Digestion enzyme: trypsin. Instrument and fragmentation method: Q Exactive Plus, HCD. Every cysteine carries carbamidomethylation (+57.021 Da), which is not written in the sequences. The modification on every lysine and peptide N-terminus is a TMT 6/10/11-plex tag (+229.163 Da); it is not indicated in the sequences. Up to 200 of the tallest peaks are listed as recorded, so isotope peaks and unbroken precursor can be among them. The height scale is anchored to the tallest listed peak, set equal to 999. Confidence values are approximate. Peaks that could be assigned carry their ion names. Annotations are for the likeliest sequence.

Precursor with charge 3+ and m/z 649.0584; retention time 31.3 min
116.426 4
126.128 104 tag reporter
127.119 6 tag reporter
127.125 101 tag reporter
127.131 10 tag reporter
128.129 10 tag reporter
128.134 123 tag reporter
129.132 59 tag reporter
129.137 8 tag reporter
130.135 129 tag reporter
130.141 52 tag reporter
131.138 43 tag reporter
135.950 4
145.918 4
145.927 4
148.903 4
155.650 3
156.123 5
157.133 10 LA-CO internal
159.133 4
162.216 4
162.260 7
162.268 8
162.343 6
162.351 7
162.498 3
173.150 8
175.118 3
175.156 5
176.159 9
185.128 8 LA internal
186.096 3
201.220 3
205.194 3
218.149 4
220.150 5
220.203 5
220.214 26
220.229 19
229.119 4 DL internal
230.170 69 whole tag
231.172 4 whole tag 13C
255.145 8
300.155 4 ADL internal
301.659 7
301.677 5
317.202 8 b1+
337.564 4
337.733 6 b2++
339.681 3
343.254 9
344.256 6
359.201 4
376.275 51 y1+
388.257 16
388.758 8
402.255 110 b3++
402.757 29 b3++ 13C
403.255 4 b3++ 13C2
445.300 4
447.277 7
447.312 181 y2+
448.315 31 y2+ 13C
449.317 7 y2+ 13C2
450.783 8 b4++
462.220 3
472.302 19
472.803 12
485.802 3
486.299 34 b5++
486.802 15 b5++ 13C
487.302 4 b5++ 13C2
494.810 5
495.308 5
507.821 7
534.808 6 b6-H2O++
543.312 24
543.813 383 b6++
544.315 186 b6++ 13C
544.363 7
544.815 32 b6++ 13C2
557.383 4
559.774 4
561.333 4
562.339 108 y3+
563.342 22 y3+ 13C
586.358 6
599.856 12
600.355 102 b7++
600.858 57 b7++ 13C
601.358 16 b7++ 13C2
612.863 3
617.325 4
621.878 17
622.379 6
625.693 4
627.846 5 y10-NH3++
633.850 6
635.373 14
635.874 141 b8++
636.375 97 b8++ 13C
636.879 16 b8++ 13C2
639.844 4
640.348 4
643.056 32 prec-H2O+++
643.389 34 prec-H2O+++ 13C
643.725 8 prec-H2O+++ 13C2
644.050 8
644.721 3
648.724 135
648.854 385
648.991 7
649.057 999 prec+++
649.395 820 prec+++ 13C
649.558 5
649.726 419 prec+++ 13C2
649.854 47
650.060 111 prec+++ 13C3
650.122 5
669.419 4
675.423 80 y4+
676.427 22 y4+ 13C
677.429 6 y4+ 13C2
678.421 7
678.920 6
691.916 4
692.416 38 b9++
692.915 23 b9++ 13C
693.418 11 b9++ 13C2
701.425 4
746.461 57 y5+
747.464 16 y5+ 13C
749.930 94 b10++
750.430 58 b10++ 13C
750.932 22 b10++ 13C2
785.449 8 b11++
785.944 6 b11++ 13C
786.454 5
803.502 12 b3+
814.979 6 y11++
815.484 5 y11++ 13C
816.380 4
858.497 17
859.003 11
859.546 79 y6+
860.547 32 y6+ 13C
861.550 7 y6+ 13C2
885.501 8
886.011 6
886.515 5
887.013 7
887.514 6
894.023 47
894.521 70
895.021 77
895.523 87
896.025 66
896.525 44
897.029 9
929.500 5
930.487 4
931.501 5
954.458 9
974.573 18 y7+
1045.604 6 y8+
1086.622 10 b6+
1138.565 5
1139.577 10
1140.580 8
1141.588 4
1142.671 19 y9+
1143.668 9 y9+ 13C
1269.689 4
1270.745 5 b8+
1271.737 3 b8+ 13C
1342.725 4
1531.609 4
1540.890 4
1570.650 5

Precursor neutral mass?
Taking the proton mass 1.00728 off the m/z and then multiplying by 3 gives 1944.153 Da.

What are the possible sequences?
SKEPADLALDAK [confident]

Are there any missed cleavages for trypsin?
1 missed: after K2.

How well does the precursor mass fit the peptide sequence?
The calculated m/z is 649.0573, so the error is +1.7 ppm.

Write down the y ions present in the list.
y1, y2, y3, y4, y5, y6, y7, y8, y9 and y11.

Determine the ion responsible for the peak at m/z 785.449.
Peak at m/z 785.449, assigned b11++: the first 11 residues (SKEPADLALDA), charge 2+.